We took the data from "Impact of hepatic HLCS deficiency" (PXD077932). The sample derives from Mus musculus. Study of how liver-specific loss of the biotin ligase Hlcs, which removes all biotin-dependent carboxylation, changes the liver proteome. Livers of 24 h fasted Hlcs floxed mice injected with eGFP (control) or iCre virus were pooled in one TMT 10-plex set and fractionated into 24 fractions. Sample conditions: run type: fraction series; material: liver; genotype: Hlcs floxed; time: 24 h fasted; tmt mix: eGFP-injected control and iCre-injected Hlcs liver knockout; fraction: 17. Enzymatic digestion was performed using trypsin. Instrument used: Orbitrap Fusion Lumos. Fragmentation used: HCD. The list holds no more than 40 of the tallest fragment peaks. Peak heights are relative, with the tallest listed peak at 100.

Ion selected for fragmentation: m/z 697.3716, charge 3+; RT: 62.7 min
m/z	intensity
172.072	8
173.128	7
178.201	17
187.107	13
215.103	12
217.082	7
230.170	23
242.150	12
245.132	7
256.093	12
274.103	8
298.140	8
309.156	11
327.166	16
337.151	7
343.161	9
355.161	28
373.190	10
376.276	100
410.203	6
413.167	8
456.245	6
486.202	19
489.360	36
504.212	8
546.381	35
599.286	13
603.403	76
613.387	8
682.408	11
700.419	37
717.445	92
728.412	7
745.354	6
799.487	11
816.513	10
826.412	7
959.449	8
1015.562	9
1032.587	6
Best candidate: EGSVMLQVDVDTVNGGLK[TMT6plex] (0.99)
Mods: a TMT 6/10/11-plex tag on K18; Theoretical neutral mass: 2089.0928 Da; Precursor mass error: +0.1 ppm; Protein: Selenium-binding protein 2 (Selenbp2, Q63836); Protein positions: 420-437; Taxon: Mus musculus; Measured neutral mass: 2089.093 Da; Residues whose order the peaks leave open: E1-S3, V4-M5, L6-Q7, V8-D9, D11-T12
Fragment annotation: 376.276 y1; 717.445 y5; 603.403 y4; 700.419 y5-NH3; 489.360 y2; 546.381 y3; 355.161 b4-H2O; 230.170 intact tag; 486.202 b5-H2O; 187.107 internal SV; 599.286 b6-H2O; 242.150 internal LQ; 256.093 b3-H2O; 215.103 internal VD; 799.487 y6-NH3; 373.190 internal MLQ; 816.513 y6; 1015.562 y8-NH3; 343.161 internal QVD; 274.103 b3; 172.072 internal NG; 959.449 b9; 504.212 b5; 245.132 internal ML; 826.412 b8-H2O; 217.082 internal DT; 456.245 internal LQVD; 1032.587 y8; 745.354 b7